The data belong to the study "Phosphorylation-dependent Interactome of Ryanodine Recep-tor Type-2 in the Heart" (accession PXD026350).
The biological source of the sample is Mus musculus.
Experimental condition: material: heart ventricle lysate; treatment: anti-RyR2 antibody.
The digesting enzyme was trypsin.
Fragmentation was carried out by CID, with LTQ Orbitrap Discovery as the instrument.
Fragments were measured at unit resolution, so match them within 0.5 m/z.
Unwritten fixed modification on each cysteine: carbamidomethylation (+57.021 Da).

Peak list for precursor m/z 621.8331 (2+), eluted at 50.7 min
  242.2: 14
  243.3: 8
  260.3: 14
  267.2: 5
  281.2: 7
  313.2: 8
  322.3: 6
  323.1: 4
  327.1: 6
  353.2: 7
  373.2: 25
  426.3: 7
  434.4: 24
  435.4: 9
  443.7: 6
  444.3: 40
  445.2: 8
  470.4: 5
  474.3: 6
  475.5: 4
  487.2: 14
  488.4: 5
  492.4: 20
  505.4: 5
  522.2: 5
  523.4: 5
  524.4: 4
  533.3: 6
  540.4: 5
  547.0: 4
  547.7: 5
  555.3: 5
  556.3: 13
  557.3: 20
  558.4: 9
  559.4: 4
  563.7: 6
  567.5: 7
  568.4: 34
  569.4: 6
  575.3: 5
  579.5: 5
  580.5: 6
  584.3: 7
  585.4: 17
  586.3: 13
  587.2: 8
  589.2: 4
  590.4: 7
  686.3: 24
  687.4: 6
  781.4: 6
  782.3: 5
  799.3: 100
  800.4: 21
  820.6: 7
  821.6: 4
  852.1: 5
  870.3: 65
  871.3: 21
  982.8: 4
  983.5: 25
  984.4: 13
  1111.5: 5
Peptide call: IEDEQALALQL (prob. 99%)
PTMs: none; Chemical formula: C54H91N13O20; Theoretical neutral mass: 1241.6503 Da; Precursor mass error: +1.1 ppm; Cleavages seen: 5 of 10; Species: Mus musculus; Precursor neutral mass: 1241.652 Da
Annotation: 242.2 y2-H2O, 260.3 y2, 373.2 y3, 426.3 y4-H2O, 444.3 y4, 445.2 y4 isotope, 487.2 b4, 488.4 b4 isotope, 540.4 y5-NH3, 557.3 y5, 558.4 y5 isotope, 686.3 b6, 687.4 b6 isotope, 781.4 b7-H2O, 799.3 b7, 800.4 b7 isotope, 870.3 b8, 871.3 b8 isotope, 983.5 b9, 984.4 b9 isotope